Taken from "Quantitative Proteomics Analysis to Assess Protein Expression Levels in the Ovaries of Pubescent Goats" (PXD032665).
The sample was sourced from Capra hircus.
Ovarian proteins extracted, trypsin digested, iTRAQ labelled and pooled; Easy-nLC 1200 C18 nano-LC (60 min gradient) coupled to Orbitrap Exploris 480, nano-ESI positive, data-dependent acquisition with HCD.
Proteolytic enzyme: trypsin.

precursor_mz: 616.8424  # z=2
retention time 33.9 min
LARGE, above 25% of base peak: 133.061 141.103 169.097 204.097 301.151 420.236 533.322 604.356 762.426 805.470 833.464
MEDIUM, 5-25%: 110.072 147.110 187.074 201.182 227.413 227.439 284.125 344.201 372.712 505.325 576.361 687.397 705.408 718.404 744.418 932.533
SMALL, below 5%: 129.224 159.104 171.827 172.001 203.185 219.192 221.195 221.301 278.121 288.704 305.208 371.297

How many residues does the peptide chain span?
10 residues.

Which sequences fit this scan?
[+304.2054]-DLATGAVPAN, confident

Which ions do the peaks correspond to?
133.061 y1; 141.103 internal PA-CO; 169.097 internal PA; 187.074 y2-NH3; 204.097 y2; 284.125 y3-NH3; 301.151 y3; 420.236 b1; 505.325 a2; 533.322 b2; 576.361 a3; 604.356 b3; 687.397 b4-H2O; 705.408 b4; 744.418 b5-H2O; 762.426 b5; 805.470 a6; 833.464 b6; 932.533 b7

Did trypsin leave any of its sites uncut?
No, none.